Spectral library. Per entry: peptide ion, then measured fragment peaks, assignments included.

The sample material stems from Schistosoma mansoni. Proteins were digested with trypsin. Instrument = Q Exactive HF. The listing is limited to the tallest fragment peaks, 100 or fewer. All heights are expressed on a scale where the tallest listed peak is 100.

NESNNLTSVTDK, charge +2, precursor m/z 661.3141
93.258 7
99.729 13
100.053 7
101.113 7
102.055 29 imm. E
110.071 23
112.584 14
128.094 10
132.607 7
134.116 6
136.201 7
147.112 19 y1
148.935 8
152.203 7
159.660 9
175.119 11
180.334 7
193.519 7
198.576 8
199.071 25
200.151 8
204.904 8
214.708 10
216.097 55 a2
226.082 14 b2-H2O
226.180 8
244.092 24 b2
257.196 45
262.139 12 y2
320.171 11
333.176 10
342.488 9
348.166 91
355.812 10
363.187 63 y3
391.562 11
391.805 10
393.099 11
399.318 49
399.351 14
429.278 12
436.735 11
469.627 11
530.550 11
533.271 12
549.288 60 y5
549.338 12
560.247 44
567.257 12
588.203 19
597.714 13
639.667 13
643.287 12
650.332 91 y6
655.964 14
706.499 16
730.458 14
763.416 27 y7
800.609 18
877.463 23 y8
991.507 24 y9
1061.505 22 y10-NH3
1078.533 100 y10
1079.900 18
Probability correct: 0.99

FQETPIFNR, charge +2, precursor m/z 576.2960
120.078 52 imm. F
121.503 1
122.496 1
128.122 2
129.102 13
130.086 2
132.076 4
133.042 2
136.075 5
142.268 1
143.117 2
147.079 1
147.112 6
150.467 1
157.097 5
158.092 1 y1-NH3
158.714 2
165.102 23
173.128 1
175.118 11 y1
183.113 2
183.447 2
187.144 2
199.180 2
200.194 2
213.086 2
213.159 3
215.139 2
218.149 2
228.134 2
238.248 2
242.081 5
259.107 8 b2-NH3
276.134 18 b2
278.473 2
288.283 2
289.160 2 y2
292.336 2
293.704 2
305.571 2
321.063 2
358.213 2 PIF internal
376.183 2
378.152 2
394.892 2
394.933 7
394.968 10
405.176 3 b3
434.261 3
436.230 5 y3
440.695 3
490.492 2
523.252 4
529.403 3
537.595 3
586.338 3
604.363 7
620.370 3
629.339 5 y5-NH3
632.371 3
636.329 4
646.367 54 y5
710.866 3
747.413 30 y6
752.318 3
765.372 6
771.482 5
776.451 5
821.340 7
858.447 16 y7-H2O
876.456 100 y7
904.504 6
948.458 4
973.536 11
987.487 10 y8-NH3
1000.294 4
1036.543 4
1086.622 13
Probability correct: 0.99